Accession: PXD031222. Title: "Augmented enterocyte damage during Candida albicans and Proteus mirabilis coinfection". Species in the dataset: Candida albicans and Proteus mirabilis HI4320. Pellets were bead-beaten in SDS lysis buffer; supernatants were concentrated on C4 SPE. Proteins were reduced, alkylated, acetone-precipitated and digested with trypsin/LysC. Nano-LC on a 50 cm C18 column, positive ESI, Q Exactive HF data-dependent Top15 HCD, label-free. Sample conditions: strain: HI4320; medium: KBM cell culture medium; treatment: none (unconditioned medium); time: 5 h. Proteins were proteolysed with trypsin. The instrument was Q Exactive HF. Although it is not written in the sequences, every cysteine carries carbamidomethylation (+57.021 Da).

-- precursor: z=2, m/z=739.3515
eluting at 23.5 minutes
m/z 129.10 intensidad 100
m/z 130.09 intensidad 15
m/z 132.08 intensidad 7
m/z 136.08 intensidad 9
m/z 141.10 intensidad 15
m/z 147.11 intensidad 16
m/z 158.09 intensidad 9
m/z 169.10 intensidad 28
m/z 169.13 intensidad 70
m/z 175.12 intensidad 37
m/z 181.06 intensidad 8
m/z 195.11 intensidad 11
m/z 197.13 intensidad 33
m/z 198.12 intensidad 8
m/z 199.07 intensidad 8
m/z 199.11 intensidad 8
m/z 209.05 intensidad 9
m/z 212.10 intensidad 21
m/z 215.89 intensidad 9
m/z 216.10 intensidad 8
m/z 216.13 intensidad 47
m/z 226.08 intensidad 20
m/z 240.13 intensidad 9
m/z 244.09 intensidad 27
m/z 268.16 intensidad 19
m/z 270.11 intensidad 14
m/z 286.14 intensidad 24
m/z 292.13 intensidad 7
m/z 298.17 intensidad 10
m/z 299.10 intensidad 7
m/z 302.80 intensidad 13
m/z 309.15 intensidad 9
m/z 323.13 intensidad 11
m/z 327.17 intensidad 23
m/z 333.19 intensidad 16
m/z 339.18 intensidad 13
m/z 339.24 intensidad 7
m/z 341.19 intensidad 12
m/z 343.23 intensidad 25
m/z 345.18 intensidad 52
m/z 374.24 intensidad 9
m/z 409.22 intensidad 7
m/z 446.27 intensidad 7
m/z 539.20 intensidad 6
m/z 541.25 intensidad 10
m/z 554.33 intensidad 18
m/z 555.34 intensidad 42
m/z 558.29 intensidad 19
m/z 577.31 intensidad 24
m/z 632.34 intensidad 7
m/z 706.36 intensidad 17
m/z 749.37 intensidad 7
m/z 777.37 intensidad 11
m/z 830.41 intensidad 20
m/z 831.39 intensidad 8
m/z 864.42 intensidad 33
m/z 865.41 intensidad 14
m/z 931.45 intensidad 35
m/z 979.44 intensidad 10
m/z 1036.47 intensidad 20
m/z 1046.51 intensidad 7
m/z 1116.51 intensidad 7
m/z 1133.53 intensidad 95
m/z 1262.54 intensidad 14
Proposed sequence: SKEPGDSAEMISAR [firm]
Modified residues: none; Chemical formula: C59H100N18O24S; Intensity explained: 36%; Source protein: Ribosomal RNA large subunit methyltransferase A (rrmA, B4EYJ4); Protein's organism: Proteus mirabilis; Precursor neutral mass: 1476.688 Da
Peak assignments: 175.12 = y(1); 333.19 = y(3); 446.27 = y(4); 577.31 = y(5); 706.36 = y(6); 864.42 = y(8); 979.44 = y(9); 1036.47 = y(10); 1133.53 = y(11); 1262.54 = y(12); 216.13 = b(2); 345.18 = b(3); 158.09 = y(1)-NH3; 1116.51 = y(11)-NH3; 198.12 = b(2)-H2O; 199.11 = b(2)-NH3; 327.17 = b(3)-H2O; 270.11 = int(PGD)